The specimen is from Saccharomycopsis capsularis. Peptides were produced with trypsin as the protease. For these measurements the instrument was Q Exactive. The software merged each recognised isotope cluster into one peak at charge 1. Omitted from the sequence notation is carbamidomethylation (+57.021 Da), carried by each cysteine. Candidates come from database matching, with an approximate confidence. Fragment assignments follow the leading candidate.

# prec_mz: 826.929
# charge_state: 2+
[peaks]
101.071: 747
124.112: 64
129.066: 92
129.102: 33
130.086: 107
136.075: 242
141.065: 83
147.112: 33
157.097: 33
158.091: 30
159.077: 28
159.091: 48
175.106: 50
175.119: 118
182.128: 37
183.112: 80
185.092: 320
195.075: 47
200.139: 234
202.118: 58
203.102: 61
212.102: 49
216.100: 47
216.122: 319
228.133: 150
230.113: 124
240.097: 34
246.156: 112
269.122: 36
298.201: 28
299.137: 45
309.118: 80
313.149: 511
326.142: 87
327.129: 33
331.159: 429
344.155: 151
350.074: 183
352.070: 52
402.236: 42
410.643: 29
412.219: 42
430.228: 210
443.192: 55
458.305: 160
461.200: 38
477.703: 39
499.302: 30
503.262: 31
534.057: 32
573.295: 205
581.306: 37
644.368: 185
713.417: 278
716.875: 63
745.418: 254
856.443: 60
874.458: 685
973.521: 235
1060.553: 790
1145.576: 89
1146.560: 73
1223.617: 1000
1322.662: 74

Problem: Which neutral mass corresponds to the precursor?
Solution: 1651.843 Da [(m/z − 1.00728) × 2].

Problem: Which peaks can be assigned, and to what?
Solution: 175.119 y(1) +R | 246.156 y(2) +A | 458.305 y(4) +LV | 644.368 y(6) +GE | 745.418 y(7) +T | 874.458 y(8) +E | 973.521 y(9) +V | 1060.553 y(10) +S | 1223.617 y(11) +Y | 203.102 b(2) +TT | 331.159 b(3) +Q | 430.228 b(4) +V | 158.091 y(1)-NH3 | 856.443 y(8)-H2O | 716.875 y(13)-H2O++ | 185.092 b(2)-H2O | 313.149 b(3)-H2O | 412.219 b(4)-H2O | 175.106 a(2) | 141.065 internal-TG-H2O | 159.077 internal-TG | 200.139 internal-QV-CO | 202.118 internal-TQ-CO | 212.102 internal-TQ-H2O | 228.133 internal-QV | 230.113 internal-TQ | 101.071 Q immonium | 136.075 Y immonium

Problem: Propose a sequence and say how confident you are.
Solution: TTQVYSVETGELVAR
Confidence in the match: very strong, 99%

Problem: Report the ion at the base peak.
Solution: The peak at m/z 1223.617 is the ion y(11), which here means the last 11 residues (YSVETGELVAR), charge 1+.